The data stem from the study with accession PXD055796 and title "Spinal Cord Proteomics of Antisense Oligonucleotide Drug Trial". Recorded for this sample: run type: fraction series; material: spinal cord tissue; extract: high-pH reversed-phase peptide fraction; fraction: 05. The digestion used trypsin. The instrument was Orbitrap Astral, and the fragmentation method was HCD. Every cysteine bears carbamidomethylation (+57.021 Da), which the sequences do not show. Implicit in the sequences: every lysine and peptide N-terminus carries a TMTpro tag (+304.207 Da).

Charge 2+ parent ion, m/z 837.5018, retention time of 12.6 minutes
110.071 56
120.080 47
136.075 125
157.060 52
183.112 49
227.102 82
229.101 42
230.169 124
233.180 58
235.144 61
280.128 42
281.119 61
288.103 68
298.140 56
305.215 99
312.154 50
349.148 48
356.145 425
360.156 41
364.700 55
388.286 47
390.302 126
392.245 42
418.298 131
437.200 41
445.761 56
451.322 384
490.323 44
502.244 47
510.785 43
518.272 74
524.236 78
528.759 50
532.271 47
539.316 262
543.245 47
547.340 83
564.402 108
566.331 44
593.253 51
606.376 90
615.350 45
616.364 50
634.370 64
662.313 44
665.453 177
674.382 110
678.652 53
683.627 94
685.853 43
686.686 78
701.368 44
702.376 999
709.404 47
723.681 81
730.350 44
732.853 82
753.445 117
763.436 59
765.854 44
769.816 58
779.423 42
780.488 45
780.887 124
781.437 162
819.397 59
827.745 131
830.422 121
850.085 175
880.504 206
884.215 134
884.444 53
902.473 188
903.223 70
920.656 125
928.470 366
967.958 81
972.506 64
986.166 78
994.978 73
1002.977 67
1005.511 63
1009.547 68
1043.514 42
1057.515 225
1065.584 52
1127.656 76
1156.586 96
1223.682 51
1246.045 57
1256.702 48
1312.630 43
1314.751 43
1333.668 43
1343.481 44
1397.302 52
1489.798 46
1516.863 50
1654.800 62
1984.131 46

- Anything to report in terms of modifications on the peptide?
  None to report.

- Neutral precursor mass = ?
  1672.989 Da; that is (m/z − 1.00728) times 2.

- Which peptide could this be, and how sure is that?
  IESFVETLK
Confidence: 99%
Runners-up: none

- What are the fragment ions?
  451.322: y1, 880.504: b5, 665.453: y3, 781.437: b4, 418.298: b1, 390.302: a1, 753.445: a4, 564.402: y2, 305.215: intact tag, 606.376: a3, 547.340: b2, 1127.656: y7, 1009.547: b6, 634.370: b3, 763.436: b4-H2O, 1223.682: b8, 616.364: b3-H2O, 1256.702: y8, 120.080: imm(F)

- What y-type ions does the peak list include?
  y1, y2, y3, y7 and y8.

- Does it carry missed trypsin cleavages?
  No.

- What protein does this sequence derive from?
  Translation initiation factor eIF2B subunit beta (EIF2B2, P49770), residues 15 to 23.